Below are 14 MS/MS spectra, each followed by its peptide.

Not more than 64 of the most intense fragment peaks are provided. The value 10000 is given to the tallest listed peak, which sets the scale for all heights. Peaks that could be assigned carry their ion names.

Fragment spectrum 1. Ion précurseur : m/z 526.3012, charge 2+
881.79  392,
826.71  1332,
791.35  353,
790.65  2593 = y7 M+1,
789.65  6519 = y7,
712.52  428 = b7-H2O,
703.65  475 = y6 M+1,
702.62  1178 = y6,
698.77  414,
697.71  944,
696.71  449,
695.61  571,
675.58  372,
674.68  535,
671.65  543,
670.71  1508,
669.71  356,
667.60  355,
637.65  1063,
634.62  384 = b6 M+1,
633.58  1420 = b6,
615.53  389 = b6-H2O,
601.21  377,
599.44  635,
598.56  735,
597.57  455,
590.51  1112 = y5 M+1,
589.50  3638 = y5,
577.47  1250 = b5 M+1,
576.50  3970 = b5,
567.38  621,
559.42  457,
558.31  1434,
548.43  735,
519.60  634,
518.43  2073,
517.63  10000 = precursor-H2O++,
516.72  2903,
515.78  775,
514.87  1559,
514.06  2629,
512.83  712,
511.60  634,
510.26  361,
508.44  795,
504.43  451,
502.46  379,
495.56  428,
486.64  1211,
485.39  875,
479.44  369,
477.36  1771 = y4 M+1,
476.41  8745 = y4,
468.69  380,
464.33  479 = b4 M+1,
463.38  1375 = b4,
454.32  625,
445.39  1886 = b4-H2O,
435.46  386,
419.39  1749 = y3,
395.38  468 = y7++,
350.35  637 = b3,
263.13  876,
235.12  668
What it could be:
#1 VYSLIGPFR (confidence 0.99)
Calculated monoisotopic mass: 1050.5862 Da
Intensity explained: 59%

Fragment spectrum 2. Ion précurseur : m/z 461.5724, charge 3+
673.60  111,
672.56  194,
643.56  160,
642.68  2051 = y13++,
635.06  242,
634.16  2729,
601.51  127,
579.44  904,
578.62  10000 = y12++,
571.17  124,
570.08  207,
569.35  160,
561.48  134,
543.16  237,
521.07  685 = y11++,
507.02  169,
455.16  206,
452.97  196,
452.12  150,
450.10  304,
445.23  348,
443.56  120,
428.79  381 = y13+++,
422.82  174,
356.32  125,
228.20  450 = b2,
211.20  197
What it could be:
#1 VQDSSGHAANGVLK (confidence 0.90)
Calculated monoisotopic mass: 1381.6950 Da
Intensity explained: 65%

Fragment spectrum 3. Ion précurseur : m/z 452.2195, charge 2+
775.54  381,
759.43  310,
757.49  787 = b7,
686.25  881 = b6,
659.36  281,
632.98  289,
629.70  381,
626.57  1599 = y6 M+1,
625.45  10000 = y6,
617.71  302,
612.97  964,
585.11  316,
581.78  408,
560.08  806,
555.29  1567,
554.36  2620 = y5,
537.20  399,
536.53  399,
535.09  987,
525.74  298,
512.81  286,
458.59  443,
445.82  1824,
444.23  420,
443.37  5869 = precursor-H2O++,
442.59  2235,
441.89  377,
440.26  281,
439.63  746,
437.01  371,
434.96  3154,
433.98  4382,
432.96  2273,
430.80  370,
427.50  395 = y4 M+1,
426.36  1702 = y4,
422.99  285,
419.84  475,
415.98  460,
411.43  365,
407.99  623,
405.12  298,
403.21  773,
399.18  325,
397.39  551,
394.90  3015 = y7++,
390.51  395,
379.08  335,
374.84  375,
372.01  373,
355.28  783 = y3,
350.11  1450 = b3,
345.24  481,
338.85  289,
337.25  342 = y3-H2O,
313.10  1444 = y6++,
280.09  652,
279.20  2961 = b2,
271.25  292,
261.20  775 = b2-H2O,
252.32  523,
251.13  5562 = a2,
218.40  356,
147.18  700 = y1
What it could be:
#1 DYAQAHAK (confidence 0.99)
Calculated monoisotopic mass: 902.4246 Da
Intensity explained: 55%

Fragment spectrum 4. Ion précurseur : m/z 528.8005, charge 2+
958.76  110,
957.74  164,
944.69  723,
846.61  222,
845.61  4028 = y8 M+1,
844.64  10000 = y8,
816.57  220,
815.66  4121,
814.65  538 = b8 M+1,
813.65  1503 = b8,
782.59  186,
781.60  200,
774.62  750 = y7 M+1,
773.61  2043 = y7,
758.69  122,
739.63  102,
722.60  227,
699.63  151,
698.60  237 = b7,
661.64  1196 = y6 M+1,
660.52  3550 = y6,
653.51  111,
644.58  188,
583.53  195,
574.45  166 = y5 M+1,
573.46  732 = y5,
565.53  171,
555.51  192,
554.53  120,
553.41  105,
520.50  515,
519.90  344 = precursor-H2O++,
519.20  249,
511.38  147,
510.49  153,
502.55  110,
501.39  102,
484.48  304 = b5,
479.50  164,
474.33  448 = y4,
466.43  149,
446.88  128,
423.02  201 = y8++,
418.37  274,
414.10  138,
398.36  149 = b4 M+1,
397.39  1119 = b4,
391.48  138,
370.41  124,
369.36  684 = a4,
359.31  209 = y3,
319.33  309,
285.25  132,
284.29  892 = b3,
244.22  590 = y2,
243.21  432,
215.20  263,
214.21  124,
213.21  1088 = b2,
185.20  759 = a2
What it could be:
#1 VIAISVDDPK (confidence 0.99)
Calculated monoisotopic mass: 1055.5863 Da
Intensity explained: 74%

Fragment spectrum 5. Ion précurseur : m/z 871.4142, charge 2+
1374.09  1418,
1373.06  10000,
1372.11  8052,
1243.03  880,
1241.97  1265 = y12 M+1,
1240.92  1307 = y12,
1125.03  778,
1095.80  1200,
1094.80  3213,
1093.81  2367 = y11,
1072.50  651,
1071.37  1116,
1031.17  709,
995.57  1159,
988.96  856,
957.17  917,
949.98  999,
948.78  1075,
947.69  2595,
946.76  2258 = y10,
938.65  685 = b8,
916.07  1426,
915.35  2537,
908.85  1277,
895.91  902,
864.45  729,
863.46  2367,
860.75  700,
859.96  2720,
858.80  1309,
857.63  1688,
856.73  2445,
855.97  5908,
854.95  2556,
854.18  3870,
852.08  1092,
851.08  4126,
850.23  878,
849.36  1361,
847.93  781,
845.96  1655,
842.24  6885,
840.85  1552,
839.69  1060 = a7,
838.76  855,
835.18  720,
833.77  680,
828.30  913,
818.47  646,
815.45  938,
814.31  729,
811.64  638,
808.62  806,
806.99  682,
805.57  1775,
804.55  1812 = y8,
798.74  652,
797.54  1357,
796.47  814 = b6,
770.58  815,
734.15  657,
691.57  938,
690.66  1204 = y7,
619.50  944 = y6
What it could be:
#1 KDEEFFAANASAQASR (confidence 0.90)
Calculated monoisotopic mass: 1740.8067 Da
Intensity explained: 12%

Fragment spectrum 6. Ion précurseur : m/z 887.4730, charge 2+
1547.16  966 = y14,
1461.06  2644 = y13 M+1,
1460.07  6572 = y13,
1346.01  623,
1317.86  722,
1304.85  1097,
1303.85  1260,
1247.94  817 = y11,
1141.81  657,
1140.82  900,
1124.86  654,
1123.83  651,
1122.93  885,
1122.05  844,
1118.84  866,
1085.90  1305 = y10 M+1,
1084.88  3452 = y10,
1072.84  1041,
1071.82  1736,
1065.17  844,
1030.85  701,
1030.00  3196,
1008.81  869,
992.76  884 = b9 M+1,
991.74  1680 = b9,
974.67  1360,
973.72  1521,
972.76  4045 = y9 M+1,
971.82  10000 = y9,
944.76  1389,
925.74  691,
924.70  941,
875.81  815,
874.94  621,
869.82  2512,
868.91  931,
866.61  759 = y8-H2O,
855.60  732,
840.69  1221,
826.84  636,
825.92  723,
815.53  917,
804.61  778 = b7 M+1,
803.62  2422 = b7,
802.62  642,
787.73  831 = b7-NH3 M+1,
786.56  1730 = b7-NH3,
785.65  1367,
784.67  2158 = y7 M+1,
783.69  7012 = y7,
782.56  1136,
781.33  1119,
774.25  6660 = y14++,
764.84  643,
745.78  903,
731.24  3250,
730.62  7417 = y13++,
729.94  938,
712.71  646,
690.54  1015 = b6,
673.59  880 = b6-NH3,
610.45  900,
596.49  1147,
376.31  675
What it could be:
#1 NLSPDYISTPEVGLLR (confidence 0.90)
Calculated monoisotopic mass: 1772.9309 Da
Intensity explained: 58%

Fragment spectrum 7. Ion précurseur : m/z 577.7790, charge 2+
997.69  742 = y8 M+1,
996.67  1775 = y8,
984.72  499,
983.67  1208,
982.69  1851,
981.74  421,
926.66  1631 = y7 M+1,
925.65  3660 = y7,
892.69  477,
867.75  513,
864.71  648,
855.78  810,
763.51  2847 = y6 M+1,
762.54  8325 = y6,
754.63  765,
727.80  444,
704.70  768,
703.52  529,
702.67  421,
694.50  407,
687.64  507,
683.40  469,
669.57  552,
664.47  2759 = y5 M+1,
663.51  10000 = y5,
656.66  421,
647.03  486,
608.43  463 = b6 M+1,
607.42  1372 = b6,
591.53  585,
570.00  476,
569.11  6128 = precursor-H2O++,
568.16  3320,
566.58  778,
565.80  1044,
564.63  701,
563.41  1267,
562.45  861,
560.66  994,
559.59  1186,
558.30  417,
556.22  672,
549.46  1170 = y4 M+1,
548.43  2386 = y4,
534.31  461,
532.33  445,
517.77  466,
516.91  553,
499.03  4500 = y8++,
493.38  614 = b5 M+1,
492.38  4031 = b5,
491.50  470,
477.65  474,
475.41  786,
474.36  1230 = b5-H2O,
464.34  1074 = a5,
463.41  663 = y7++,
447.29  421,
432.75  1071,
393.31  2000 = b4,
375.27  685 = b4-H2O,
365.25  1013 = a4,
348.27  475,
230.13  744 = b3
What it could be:
#1 SAAYVDPFER (confidence 0.99)
Calculated monoisotopic mass: 1153.5404 Da
Intensity explained: 67%

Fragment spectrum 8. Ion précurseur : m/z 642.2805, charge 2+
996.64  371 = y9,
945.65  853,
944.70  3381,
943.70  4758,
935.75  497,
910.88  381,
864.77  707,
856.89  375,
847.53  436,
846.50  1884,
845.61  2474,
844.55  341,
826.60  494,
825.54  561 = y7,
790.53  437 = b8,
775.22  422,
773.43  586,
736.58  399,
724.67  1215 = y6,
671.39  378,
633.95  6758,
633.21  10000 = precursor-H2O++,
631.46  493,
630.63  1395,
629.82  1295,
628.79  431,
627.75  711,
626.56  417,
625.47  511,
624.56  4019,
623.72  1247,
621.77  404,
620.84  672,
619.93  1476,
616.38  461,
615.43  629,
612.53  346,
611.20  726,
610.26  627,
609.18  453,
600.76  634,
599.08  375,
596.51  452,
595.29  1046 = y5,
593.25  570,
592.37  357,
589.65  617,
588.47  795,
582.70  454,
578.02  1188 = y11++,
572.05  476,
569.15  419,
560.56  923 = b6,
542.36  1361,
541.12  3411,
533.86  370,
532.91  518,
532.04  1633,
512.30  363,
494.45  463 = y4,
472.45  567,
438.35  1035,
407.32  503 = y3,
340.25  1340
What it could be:
#1 (ac)-SASGNTETSTMR (confidence 0.99)
Calculated monoisotopic mass: 1282.5459 Da
Intensity explained: 23%

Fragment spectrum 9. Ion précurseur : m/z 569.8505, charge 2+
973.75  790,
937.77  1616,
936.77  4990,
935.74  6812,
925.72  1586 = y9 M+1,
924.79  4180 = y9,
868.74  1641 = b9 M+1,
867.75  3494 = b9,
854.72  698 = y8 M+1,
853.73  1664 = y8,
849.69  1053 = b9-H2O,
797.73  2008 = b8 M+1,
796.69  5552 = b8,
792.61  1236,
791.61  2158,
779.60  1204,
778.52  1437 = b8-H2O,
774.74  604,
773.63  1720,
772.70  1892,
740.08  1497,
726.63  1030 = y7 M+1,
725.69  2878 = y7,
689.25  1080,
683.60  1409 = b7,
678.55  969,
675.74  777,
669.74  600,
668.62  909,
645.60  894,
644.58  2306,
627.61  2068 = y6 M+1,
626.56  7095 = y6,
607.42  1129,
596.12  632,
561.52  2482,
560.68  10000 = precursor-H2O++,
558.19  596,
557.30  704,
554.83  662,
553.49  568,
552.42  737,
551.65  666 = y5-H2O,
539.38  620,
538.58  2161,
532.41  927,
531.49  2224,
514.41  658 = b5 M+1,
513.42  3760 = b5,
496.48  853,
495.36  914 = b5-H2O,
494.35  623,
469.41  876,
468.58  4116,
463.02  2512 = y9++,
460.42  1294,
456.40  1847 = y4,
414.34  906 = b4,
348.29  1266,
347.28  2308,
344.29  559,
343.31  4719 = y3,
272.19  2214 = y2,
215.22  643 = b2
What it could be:
#1 TLAQVGLLAPR (confidence 0.99)
Calculated monoisotopic mass: 1137.6870 Da
Intensity explained: 54%

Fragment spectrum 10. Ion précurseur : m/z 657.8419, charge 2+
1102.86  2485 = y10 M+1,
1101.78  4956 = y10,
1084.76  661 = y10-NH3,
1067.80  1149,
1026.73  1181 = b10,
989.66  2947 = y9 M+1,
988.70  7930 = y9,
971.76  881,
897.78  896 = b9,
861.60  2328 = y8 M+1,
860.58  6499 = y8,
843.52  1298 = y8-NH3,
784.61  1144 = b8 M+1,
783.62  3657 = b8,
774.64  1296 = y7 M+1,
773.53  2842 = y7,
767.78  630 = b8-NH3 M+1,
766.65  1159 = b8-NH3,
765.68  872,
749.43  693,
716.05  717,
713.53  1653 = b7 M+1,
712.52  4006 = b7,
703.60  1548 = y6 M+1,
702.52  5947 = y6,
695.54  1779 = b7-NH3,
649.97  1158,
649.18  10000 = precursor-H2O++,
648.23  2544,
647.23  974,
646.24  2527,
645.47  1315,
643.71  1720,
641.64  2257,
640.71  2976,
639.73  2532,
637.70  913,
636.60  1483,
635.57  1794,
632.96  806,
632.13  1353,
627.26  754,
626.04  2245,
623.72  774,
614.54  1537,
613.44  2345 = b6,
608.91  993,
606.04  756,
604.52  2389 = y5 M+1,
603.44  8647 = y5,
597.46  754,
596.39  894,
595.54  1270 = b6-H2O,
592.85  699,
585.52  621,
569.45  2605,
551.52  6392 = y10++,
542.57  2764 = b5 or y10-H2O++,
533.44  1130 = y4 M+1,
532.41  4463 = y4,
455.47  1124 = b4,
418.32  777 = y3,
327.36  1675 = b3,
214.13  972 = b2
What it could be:
#1 NVIQSAVANENR (confidence 0.99)
Calculated monoisotopic mass: 1313.6688 Da
Intensity explained: 71%

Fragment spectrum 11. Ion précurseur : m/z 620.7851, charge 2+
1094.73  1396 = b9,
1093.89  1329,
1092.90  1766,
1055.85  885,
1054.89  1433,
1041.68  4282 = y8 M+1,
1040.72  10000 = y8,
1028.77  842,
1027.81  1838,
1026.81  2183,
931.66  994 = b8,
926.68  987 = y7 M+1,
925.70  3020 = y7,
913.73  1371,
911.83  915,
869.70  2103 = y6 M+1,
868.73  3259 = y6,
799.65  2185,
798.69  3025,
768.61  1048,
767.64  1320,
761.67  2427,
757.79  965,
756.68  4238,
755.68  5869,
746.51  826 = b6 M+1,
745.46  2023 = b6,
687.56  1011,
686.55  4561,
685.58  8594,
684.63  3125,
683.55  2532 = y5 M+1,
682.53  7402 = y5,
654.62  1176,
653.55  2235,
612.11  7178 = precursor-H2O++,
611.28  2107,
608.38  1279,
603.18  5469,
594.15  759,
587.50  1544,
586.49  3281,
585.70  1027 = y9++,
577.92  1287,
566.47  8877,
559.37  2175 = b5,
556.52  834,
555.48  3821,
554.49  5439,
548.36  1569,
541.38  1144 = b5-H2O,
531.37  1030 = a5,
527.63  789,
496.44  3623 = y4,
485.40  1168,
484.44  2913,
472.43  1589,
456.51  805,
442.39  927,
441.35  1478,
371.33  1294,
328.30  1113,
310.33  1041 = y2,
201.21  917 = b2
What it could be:
#1 AEDGWWSVYK (confidence 0.99)
Calculated monoisotopic mass: 1239.5560 Da
Intensity explained: 36%

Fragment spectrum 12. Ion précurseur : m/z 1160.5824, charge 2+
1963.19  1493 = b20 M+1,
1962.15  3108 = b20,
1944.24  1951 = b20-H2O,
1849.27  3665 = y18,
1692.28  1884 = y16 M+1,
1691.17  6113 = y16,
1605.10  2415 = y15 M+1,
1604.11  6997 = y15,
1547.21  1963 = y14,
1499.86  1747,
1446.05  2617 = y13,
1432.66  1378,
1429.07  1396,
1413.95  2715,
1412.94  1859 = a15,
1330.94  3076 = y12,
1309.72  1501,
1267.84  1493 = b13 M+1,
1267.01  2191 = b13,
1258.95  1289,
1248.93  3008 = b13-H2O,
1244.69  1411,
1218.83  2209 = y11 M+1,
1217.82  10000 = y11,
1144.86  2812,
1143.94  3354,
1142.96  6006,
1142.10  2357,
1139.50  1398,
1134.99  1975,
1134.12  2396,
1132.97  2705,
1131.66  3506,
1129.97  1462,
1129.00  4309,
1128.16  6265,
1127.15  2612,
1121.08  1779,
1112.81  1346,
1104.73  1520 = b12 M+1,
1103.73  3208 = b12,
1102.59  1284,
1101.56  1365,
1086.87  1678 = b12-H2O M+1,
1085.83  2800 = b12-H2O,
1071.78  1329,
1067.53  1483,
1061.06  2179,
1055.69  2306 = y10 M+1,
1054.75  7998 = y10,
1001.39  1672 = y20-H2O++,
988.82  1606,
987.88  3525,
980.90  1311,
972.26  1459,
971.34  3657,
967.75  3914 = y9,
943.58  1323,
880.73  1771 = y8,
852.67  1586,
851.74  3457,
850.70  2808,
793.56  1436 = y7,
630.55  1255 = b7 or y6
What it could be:
#1 SITAVSASGTDIYSSSYDGVIVK (confidence 0.99)
Calculated monoisotopic mass: 2319.1482 Da
Intensity explained: 50%

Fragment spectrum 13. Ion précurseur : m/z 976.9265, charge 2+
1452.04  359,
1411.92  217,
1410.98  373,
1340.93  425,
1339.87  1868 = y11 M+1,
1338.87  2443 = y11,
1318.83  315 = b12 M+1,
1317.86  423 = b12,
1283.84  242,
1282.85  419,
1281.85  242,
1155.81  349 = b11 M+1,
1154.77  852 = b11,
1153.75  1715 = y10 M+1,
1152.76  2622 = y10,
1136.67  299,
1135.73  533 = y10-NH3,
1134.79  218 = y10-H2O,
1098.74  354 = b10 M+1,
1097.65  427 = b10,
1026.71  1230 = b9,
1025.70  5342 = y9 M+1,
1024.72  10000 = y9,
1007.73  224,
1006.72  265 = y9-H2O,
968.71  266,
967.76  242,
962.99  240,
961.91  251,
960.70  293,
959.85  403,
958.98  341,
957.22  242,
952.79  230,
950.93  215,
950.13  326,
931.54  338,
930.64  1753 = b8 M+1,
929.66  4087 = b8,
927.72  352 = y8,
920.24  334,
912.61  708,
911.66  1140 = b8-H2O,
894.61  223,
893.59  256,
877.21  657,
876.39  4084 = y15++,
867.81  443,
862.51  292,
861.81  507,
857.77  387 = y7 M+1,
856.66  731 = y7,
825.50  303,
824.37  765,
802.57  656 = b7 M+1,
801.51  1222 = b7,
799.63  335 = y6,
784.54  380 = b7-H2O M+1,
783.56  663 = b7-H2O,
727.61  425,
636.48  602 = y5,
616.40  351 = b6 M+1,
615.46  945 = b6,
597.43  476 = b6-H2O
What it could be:
#1 DSPSDIWQPAGYNTDMR (confidence 0.99)
Calculated monoisotopic mass: 1951.8370 Da
Intensity explained: 81%

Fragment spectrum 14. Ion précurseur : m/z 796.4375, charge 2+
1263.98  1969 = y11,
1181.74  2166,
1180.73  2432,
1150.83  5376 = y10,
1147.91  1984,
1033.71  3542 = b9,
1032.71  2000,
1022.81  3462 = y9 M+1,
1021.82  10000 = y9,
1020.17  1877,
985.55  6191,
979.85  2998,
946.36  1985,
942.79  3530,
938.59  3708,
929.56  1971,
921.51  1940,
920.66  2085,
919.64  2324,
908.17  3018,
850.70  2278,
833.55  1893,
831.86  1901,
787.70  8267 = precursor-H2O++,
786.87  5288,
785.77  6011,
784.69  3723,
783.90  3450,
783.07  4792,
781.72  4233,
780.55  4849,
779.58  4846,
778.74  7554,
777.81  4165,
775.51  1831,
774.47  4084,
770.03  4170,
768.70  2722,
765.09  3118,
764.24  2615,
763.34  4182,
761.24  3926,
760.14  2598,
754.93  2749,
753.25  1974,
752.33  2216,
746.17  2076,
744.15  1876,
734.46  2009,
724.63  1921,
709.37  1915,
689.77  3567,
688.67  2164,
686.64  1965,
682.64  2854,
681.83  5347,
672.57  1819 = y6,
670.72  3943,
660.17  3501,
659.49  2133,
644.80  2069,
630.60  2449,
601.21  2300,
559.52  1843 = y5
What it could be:
#1 SQLIEPDHIIIDAK (confidence 0.99)
Calculated monoisotopic mass: 1590.8617 Da
Intensity explained: 17%

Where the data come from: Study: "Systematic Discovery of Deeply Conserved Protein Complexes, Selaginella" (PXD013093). In terms of species, the sample is from Selaginella moellendorffii. Protease used: trypsin. Spectra were acquired on Orbitrap Fusion Lumos. Expect fragment mass errors of up to 0.5 m/z.